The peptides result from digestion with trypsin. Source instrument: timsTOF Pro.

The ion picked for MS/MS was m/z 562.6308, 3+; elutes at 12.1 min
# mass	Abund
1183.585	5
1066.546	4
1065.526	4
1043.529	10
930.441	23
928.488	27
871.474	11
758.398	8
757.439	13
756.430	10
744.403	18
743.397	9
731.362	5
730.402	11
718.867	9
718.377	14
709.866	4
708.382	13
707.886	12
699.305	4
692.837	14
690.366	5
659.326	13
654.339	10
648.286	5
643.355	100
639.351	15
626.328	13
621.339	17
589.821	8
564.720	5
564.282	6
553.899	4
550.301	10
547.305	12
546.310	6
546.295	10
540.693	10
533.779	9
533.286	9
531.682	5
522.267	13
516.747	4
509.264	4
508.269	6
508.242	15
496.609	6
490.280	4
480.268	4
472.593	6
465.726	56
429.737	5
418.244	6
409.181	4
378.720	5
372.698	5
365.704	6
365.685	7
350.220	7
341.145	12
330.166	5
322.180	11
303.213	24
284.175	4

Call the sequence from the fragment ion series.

Given a precursor m/z of 562.6308 and a charge of 3+, the neutral mass equals 1684.871 Da.

Start at 19.018 (water plus a proton) and follow the y series from the C-terminus:
y2 303.213: +284.195 = a gap consistent with K + R
y3 418.244: +115.031 = D
y4 546.295: +128.051 = Q
y5 643.355: +97.060 = P
y6 756.430: +113.075 = L/I
y7 871.474: +115.044 = D
y8 928.488: +57.014 = G
From the last y ion to the whole peptide (MH+): 757.39 = a stretch that the mass alone does not identify

b ladder as read from the N-terminus, with a proton (1.007) as the base:
b(n) 409.181: +408.174 = a stretch that the mass alone does not identify
b(n) 508.242: +99.061 = V
b(n) 621.339: +113.097 = L/I
b(n) 758.398: +137.059 = H
b(n) 930.441: +172.043 = a gap consistent with D + G
b(n) 1043.529: +113.088 = L/I

Combined: <408.174>VLHGDLPQD<284.195>. These steps give only the mass of each gap. Leu and Ile weigh the same, so both are written L.

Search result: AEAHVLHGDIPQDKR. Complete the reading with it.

AEAH weighs 408.176, for the gap of 408.174.
KR weighs 284.196, for the gap of 284.195.
Its calculated mass is 1684.865 Da, and the precursor gives 1684.871.

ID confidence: 99%
Peak annotations: 303.21 (y2) | 322.18 (y5++) | 341.15 (int. PQD) | 350.22 (int. HVL) | 378.72 (y6++) | 409.18 (b4) | 418.24 (y3) | 465.73 (b9++) | 508.24 (b5) | 522.27 (b10++) | 546.30 (y4) | 589.82 (y10++) | 621.34 (b6) | 626.33 (y5-NH3) | 639.35 (y11++) | 643.36 (y5) | 707.89 (y12++) | 708.38 (y12++ isotope) | 730.40 (a7) | 743.40 (y13++) | 756.43 (y6) | 758.40 (b7) | 871.47 (y7) | 928.49 (y8) | 930.44 (b9) | 1043.53 (b10) | 1065.53 (y9)